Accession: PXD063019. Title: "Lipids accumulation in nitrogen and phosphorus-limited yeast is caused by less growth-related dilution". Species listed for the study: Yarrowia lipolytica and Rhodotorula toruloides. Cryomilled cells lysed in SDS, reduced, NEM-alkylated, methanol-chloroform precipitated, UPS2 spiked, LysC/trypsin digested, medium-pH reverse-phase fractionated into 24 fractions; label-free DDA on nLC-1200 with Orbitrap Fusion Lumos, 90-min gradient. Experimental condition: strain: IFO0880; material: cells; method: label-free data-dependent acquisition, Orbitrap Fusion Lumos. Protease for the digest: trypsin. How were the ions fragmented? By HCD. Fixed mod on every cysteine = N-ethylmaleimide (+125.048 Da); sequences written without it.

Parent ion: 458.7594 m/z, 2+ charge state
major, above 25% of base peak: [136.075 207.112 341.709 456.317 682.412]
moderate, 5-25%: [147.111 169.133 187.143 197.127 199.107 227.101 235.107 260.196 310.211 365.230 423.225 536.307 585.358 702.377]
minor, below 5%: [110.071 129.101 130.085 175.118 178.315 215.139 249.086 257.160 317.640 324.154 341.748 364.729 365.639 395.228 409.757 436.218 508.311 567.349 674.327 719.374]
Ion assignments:
147.111: y1
260.196: y2
456.317: y4
585.358: y5
682.412: y6
341.709: y6²⁺
235.107: b2
129.101: y1-H2O
130.085: y1-NH3
567.349: y5-H2O
207.112: a2
169.133: int(PV-CO)
197.127: int(PV)
199.107: int(PE-CO)
227.101: int(PE)
310.211: int(PVI)
324.154: int(PEP)
423.225: int(PEPV)
536.307: int(PEPVI)
136.075: imm(Y)
Candidates, best first:
1) AYPEPVIK | 0.99
Monoisotopic mass: 915.5066 Da; Mass error: -2.5 ppm; Share of listed intensity explained: 91%; Observed mass: 915.504 Da; Residues the ladder does not order: A1-Y2, P5-V6